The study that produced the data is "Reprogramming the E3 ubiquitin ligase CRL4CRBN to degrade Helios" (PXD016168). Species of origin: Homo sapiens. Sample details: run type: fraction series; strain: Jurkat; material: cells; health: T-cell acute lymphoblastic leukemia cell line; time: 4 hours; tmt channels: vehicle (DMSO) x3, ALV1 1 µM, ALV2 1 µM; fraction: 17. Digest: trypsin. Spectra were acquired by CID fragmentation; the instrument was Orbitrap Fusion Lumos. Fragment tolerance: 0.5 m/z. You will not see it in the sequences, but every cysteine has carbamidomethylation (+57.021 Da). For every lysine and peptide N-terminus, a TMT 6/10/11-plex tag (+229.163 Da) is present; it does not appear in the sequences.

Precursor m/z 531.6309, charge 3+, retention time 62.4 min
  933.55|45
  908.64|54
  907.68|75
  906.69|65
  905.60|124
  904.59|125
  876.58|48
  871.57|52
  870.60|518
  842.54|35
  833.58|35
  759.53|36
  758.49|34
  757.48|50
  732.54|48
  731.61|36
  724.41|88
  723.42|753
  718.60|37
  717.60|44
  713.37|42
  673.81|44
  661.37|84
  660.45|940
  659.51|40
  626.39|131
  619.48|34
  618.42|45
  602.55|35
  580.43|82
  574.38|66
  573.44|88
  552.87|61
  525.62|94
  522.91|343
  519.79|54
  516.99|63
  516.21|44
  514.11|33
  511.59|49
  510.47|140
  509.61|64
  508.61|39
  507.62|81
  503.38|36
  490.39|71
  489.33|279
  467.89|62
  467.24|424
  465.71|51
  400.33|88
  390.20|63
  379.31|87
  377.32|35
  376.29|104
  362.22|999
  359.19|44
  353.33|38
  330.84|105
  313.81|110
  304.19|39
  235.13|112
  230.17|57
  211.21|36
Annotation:
390.20: y_3
489.33: y_4
626.39: y_5
313.81: y_5++
723.42: y_6
362.22: y_6++
933.55: y_8
467.24: y_8++
400.33: b_2
660.45: b_4
330.84: b_4++
757.48: b_5
379.31: b_5++
870.60: b_6
552.87: b_8++
602.55: b_9++
659.51: b_10++
522.91: y_9-H2O++
503.38: a_3
525.62: precursor-H2O+++
490.39: y_4 iso1
661.37: b_4 iso1
724.41: y_6 iso1
871.57: b_6 iso1
What it could be:
#1 GIMEPLPHVNTR: firm
PTMs: only the fixed ones; Formula: C67[13C]4H118N19[15N]O19S; Precursor error: +0.1 ppm; Share of listed intensity explained: 70%; Cleavages seen: 8 of 11; Protein match: Transcription factor HIVEP2 (HIVEP2, P31629); Protein's organism: Homo sapiens; Residues whose order the peaks leave open: G1-I2, M3-E4, T11-R12